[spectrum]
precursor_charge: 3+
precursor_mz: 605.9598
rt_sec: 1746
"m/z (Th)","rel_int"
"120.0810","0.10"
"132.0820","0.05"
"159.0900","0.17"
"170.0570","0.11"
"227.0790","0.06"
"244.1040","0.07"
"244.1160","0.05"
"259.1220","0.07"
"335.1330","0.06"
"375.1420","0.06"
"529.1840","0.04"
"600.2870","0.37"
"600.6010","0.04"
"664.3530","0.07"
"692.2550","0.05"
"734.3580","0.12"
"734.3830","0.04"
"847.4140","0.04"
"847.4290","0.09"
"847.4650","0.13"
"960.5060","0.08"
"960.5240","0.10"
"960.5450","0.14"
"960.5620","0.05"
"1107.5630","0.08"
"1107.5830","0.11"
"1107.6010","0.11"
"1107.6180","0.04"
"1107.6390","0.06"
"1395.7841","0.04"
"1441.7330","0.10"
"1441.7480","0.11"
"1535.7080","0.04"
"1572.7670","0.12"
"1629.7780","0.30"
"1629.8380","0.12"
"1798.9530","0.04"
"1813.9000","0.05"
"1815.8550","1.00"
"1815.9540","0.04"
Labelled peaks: 120.0810 immonium F; 159.0900 immonium W; 244.1040 b2+; 335.1330 internal NGY; 375.1420 b3+; 529.1840 b5-NH3+; 600.2870 parent-NH3+++; 664.3530 y11++; 692.2550 b6-NH3+; 734.3580 y6+; 847.4290 y7+; 960.5240 y8+; 1107.6010 y9+; 1441.7330 y12+; 1535.7080 b13-NH3+; 1572.7670 y13+; 1629.7780 y14+; 1815.8550 parent+
Peptide: WGMNGYFLIERGKNM
Estimated probability: 0.99
Formula: C82H122N22O21S2
Calculated monoisotopic mass: 1814.8596 Da
Matched intensity: 66%
Bond coverage: 8 of 14
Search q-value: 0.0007
Protein: Pro-cathepsin H (CTSH, P09668)
Precursor neutral mass: 1814.858 Da
Residues the ladder does not order: G5-Y6, E10-M15

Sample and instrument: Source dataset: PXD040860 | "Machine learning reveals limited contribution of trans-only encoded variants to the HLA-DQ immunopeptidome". The sample was obtained from Homo sapiens. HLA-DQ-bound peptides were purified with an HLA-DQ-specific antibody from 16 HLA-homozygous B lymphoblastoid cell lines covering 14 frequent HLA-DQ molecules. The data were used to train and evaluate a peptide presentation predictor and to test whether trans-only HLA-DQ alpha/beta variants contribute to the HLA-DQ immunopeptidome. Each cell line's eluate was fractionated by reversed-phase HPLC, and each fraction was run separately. No protease was used to prepare these peptides. Acquired on TripleTOF 5600.